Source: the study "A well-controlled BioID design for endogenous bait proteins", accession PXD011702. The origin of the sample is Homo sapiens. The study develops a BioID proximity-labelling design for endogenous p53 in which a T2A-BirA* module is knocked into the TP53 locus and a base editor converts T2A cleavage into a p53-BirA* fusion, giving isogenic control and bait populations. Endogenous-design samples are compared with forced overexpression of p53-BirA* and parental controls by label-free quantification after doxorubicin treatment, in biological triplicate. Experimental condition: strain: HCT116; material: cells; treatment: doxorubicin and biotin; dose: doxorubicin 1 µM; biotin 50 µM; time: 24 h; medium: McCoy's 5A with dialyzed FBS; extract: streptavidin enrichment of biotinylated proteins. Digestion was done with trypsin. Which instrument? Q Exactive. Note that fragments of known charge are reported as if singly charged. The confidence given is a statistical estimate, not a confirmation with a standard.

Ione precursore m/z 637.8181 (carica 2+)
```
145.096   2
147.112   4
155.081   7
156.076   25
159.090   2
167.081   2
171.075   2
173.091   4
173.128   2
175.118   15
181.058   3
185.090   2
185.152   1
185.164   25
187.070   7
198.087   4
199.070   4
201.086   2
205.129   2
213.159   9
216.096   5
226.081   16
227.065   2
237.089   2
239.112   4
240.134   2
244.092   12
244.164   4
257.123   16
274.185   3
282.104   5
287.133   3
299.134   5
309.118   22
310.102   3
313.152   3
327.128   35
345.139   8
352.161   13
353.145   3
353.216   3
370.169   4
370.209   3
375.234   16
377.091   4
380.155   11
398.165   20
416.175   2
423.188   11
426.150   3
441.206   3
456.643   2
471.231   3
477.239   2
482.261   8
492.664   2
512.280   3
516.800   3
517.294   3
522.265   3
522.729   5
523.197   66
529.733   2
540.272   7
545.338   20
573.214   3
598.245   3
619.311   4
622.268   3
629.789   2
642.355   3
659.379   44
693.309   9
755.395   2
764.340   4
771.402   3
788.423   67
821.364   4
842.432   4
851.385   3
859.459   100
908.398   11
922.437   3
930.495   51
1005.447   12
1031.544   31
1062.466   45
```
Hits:
  ENTAAENGLTVR: 99%
Modifications: none; Formula: C51H87N17O21; Monoisotopic mass: 1273.6262 Da; Precursor error: -3.6 ppm; Share of listed intensity explained: 53%; Bonds covered: 9 of 11; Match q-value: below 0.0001; Source protein: General transcription factor 3C polypeptide 1 (GTF3C1, Q12789); Position in protein: 1144-1155; Taxon: Homo sapiens; Neutral mass: 1273.622 Da; Residues the ladder does not order: E1-N2, G8-L9
Assigned peaks:
859.459 → y8
788.423 → y7
930.495 → y9
659.379 → y6
327.128 → b3-H2O
1031.544 → y10
398.165 → b4-H2O
545.338 → y5
226.081 → b2-H2O
375.234 → y3
175.118 → y1
244.092 → b2
345.139 → b3
155.081 → int TA-H2O
216.096 → a2
842.432 → y8-NH3
173.091 → int TA
274.185 → y2
771.402 → y7-NH3
642.355 → y6-NH3
598.245 → b6-H2O
287.133 → int NTA
201.086 → int AE
416.175 → b4
145.096 → int TA-CO
227.065 → b2-NH3